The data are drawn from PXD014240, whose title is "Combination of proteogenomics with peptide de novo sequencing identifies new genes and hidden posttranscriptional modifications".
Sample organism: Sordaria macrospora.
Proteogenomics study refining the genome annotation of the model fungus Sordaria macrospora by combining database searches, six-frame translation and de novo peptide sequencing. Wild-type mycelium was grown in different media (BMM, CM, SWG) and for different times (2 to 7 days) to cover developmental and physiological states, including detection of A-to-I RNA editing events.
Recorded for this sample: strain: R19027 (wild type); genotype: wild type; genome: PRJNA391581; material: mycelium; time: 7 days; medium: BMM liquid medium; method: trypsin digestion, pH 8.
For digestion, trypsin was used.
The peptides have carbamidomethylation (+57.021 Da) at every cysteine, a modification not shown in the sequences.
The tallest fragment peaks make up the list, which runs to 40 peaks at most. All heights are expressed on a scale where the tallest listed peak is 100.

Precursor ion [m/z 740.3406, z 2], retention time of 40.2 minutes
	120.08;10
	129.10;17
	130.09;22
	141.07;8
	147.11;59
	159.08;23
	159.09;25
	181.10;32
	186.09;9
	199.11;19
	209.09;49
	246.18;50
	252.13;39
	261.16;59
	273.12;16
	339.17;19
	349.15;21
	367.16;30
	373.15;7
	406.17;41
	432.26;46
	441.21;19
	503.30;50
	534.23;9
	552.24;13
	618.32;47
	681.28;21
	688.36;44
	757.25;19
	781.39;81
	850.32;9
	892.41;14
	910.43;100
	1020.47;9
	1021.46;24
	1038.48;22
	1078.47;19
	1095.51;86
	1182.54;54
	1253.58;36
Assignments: 147.11 is y1, 246.18 is y2, 432.26 is y3, 503.30 is y4, 618.32 is y5, 781.39 is y6, 910.43 is y7, 1095.51 is y9, 1182.54 is y10, 1253.58 is y11, 129.10 is y1-H2O, 130.09 is y1-NH3, 1020.47 is y8-H2O, 1021.46 is y8-NH3, 1078.47 is y9-NH3, 209.09 is b2-H2O, 367.16 is b4-H2O, 552.24 is b6-H2O, 681.28 is b7-H2O, 199.11 is a2, 141.07 is AS-H2O internal, 159.08 is AS internal, 186.09 is GQ internal, 273.12 is SGQ internal, 373.15 is DAW internal, 441.21 is PASGQ internal, 159.09 is Imm-W
Likeliest peptide: EPASGQEYDAWVK
How sure: 0.99
Other possibilities: nothing close
Modified residues: none; Molecular formula: C66H94N16O23; Calculated mass: 1478.6678 Da; Precursor mass error: -0.8 ppm; Share of listed intensity explained: 74%; Bond coverage: 10 of 12; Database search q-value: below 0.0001; Protein's organism: Sordaria macrospora; Precursor neutral mass: 1478.667 Da; Residues whose order the peaks leave open: E1-P2, G5-Q6